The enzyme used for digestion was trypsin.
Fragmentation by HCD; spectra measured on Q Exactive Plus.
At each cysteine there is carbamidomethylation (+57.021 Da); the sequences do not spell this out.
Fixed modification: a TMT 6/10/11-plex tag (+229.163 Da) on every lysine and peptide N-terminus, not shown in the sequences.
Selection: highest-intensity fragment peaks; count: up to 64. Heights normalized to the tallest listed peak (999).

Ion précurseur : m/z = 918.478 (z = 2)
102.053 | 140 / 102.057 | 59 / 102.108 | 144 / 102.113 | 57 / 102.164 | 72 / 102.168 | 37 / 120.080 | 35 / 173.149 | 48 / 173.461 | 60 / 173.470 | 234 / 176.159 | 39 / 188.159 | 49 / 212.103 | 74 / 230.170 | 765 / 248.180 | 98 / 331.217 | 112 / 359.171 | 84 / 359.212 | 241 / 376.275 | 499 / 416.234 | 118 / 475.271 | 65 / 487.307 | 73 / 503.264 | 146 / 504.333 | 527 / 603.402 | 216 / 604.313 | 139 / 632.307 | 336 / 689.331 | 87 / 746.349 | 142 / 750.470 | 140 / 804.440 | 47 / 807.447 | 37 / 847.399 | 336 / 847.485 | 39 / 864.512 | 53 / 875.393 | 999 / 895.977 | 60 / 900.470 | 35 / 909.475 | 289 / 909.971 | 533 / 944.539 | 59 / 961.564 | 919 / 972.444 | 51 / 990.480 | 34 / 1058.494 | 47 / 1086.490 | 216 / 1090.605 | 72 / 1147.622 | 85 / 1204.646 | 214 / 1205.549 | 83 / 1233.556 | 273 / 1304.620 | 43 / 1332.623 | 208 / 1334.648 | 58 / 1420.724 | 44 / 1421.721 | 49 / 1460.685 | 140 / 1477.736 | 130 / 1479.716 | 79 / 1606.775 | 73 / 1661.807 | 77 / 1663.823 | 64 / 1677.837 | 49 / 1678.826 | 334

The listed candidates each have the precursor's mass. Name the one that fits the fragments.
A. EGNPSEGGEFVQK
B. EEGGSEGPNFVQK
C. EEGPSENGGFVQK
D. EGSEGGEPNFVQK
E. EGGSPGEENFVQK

EGSEGGEPNFVQK, choice D.

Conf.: near certain, 99%
Identified fragments: y1 +K = 376.275, y2 +Q = 504.333, y3 +V = 603.402, y4 +F = 750.470, y5 +N = 864.512, y6 +P = 961.564, y7 +E = 1090.605, y8 +G = 1147.622, y9 +G = 1204.646, y11 +SE = 1420.724, y12 +G = 1477.736, b1 +E = 359.212, b2 +G = 416.234, b3 +S = 503.264, b4 +E = 632.307, b5 +G = 689.331, b6 +G = 746.349, b7 +E = 875.393, b8 +P = 972.444, b9 +N = 1086.490, b10 +F = 1233.556, b11 +V = 1332.623, b12 +Q = 1460.685, y2-17 = 487.307, y5-17 = 847.485, y6-17 = 944.539, a1 = 331.217, a3 = 475.271, a4 = 604.313, a7 = 847.399, a9 = 1058.494, a11 = 1304.620, prec-18^2+ = 909.475, prec-17^2+ = 909.971, PN internal = 212.103, PNF internal = 359.171, Imm-F = 120.080, intact tag = 230.170, y11 isotope = 1421.721